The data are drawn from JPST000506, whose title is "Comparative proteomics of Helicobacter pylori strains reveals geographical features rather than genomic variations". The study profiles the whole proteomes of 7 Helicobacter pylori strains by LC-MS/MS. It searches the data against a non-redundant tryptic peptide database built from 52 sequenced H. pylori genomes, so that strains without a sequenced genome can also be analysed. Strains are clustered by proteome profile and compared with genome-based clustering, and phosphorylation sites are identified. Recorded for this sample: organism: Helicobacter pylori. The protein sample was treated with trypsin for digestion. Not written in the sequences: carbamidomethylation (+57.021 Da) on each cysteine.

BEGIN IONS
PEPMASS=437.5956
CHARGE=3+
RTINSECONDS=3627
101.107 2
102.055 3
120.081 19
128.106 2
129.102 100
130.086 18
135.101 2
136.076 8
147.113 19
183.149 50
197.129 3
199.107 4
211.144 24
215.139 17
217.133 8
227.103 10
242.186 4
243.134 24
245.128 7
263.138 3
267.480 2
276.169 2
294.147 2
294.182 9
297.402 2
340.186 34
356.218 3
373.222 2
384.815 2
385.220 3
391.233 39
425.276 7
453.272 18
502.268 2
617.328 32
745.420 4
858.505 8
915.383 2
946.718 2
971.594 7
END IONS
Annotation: y1 at 147.113; y2 at 294.182; y3 at 391.233; y5 at 617.328; y6 at 745.420; y6^2 at 373.222; y7 at 858.505; y8 at 971.594; b2 at 211.144; b3 at 340.186; b4 at 453.272; y1-H2O at 129.102; y1-NH3 at 130.086; y2-H2O at 276.169; y4-H2O at 502.268; a2 at 183.149; a4 at 425.276; PE-CO internal at 199.107; LE-CO internal at 215.139; PF-CO internal at 217.133; PE internal at 227.103; LK internal at 242.186; LE internal at 243.134; PF internal at 245.128; LEI internal at 356.218; immonium K at 101.107; immonium E at 102.055; immonium F at 120.081
Assignment: PLEILKPEPFK 99%
Molecular formula: C64H103N13O16
Theoretical neutral mass: 1309.7646 Da
Precursor error: +0.3 ppm
Intensity explained: 94%
Precursor neutral mass: 1309.765 Da
Order not shown by the fragments: P1-L2, P7-E8